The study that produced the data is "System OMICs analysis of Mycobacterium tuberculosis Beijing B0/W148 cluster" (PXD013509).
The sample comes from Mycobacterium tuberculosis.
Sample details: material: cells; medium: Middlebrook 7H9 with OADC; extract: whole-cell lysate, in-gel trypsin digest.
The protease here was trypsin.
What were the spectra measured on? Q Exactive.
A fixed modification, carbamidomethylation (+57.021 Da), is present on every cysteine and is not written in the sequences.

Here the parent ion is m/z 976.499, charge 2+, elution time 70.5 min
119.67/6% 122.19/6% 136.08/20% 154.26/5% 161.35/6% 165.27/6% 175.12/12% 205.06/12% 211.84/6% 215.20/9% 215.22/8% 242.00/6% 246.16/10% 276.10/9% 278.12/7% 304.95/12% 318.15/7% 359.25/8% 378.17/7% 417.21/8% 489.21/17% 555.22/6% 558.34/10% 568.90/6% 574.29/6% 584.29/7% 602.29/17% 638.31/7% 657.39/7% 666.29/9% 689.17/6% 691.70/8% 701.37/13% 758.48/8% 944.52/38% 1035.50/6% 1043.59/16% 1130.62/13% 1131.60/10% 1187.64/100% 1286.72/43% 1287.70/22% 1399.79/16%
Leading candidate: GGYAGM[Oxidation]LVGSVGETVAQLAR
Conf.: almost certain
Also possible: nothing close
Modified residues: oxidation on M6
Theoretical neutral mass: 1950.9833 Da
Intensity explained: 61%
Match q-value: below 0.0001
Protein: Universal stress protein Rv2623 (Rv2623, P9WFD7)
Location: 267-286
Measured neutral mass: 1950.983 Da
Annotated peaks: 175.12 y1, 246.16 y2, 359.25 y3, 558.34 y5, 944.52 y9, 1043.59 y10, 1130.62 y11, 1187.64 y12, 1286.72 y13, 1399.79 y14, 278.12 b3, 666.29 b7, 489.21 b6-CH4SO, 701.37 b8-CH4SO, 318.15 internal GM[Oxidation]L, 136.08 Imm-Y